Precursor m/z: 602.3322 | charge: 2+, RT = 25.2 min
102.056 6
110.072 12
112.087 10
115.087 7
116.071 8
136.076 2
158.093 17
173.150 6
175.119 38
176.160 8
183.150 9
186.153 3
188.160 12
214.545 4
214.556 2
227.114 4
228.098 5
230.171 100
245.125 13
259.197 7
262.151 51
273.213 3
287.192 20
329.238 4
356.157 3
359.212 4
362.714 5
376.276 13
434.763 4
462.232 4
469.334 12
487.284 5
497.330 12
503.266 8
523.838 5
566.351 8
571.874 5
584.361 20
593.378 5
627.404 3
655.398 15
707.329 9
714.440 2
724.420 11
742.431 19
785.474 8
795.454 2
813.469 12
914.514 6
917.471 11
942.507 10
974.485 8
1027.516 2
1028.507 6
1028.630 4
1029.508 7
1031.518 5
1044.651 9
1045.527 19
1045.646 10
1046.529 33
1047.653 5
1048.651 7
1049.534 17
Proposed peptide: (+229.16)-GPLSASAESR, almost certain, 99%
Modifications: a TMT 6/10/11-plex tag on the N-terminus
Molecular formula: C47[13C]4H87N14[15N]O18
Calculated monoisotopic mass: 1202.6458 Da
Explained intensity: 60%
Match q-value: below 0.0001
From protein: Small ribosomal subunit protein uS9m (Mrps9, Q9D7N3)
Residues whose order the peaks leave open: P2-L3
Ions assigned: 102.056 imm E, 112.087 imm R-NH3, 158.093 y(1)-NH3, 175.119 y(1), 230.171 intact tag, 245.125 y(2)-NH3, 259.197 a(1), 262.151 y(2), 287.192 b(1), 462.232 y(4), 469.334 a(3), 497.330 b(3), 566.351 b(4)-H2O, 584.361 b(4), 627.404 a(5), 655.398 b(5), 707.329 y(7), 714.440 a(6), 724.420 b(6)-H2O, 742.431 b(6), 785.474 a(7), 795.454 b(7)-H2O, 813.469 b(7), 914.514 a(8), 917.471 y(9), 942.507 b(8)

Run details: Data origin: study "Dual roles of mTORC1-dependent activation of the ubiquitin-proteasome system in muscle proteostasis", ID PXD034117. Sample species: Mus musculus. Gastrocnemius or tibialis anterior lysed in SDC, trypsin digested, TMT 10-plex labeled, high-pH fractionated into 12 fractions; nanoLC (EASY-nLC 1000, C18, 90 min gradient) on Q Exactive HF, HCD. Conditions of this sample: material: skeletal muscle. Digest: trypsin. Analysis was carried out on Q Exactive HF.